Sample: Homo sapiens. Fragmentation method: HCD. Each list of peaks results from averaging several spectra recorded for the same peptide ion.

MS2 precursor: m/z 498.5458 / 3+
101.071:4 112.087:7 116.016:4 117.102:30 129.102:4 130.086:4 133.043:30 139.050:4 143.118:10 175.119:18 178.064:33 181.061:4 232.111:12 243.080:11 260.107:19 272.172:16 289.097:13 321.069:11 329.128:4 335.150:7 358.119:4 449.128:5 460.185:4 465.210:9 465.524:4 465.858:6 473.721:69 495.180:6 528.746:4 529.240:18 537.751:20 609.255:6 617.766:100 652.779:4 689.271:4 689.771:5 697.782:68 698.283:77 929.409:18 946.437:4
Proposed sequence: VC[Carbamidomethyl]C[Carbamidomethyl]QPTC[Carbamidomethyl]C[Carbamidomethyl]RPR
Confidence: secure
Other contenders: none close
Elemental formula: C56H96N22O18S4; Share of listed intensity explained: 80%; Backbone bonds with an ion: 6 of 10; Protein match: Keratin-associated protein 4-11 (KRTAP4-11, Q9BYQ6); Order not shown by the fragments: P5-R9
Labelled peaks: y1 (175.119), y2 (272.172), y7 (946.437), y7++ (473.721), y8++ (537.751), y9++ (617.766), y10++ (697.782), y10+++ (465.524), b2 (260.107), y7-NH3 (929.409), y7-NH3++ (465.210), y8-H2O++ (528.746), y8-NH3++ (529.240), y9-NH3++ (609.255), y10-NH3++ (689.271), a2 (232.111), internal-C[Carbamidomethyl]Q (289.097), internal-C[Carbamidomethyl]C[Carbamidomethyl] (321.069), internal-C[Carbamidomethyl]C[Carbamidomethyl]Q (449.128), imm. Q (101.071), imm. R-NH3 (112.087), imm. C(cam) (133.043), y10+++ 13C (465.858), y10-NH3++ 13C (689.771), y10++ 13C (698.283)